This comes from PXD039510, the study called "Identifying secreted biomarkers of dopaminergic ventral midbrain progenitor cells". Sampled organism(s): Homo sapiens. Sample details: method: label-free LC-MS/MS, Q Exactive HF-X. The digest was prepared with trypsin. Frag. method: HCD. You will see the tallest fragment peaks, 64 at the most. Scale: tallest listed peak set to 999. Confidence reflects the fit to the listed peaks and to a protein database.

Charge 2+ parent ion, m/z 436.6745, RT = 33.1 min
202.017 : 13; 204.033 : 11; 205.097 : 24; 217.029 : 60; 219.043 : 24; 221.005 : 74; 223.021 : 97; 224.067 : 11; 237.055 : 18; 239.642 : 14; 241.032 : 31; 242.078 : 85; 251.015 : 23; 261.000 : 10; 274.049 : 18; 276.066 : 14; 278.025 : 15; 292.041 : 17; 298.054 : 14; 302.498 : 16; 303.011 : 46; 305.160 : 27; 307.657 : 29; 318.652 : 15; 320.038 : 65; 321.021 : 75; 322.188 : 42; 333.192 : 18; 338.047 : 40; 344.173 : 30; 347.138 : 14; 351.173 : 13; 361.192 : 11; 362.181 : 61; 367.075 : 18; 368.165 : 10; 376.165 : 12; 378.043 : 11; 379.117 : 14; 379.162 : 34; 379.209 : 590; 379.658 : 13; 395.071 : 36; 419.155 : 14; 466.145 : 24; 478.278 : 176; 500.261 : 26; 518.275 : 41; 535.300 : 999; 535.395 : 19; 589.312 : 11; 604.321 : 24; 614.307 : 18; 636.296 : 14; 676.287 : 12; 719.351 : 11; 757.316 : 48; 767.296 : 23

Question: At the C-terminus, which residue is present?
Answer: Arginine, written R.

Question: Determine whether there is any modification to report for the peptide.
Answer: Modified: yes (cysteinylation on C2).

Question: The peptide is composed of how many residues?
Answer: The peptide is 7 residues long.

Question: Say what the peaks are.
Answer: 322.188 = y(2), 379.209 = y(3), 478.278 = y(4), 239.642 = y(4)^2, 535.300 = y(5), 757.316 = y(6), 379.162 = y(6)^2, 338.047 = b(2), 395.071 = b(3), 305.160 = y(2)-NH3, 362.181 = y(3)-NH3, 518.275 = y(5)-NH3, 320.038 = b(2)-H2O, 367.075 = a(3), 205.097 = GF internal

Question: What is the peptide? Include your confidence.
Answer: DC[+119.0041]GVGFR
Estimated probability: 90%

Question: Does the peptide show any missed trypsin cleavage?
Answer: None were missed.

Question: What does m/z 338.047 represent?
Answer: m/z: 338.047 | Ion: b(2) | Description: the first 2 residues (DC), charge 1+

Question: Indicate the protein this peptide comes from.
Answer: Midkine (MDK, P21741), residues 51 to 57.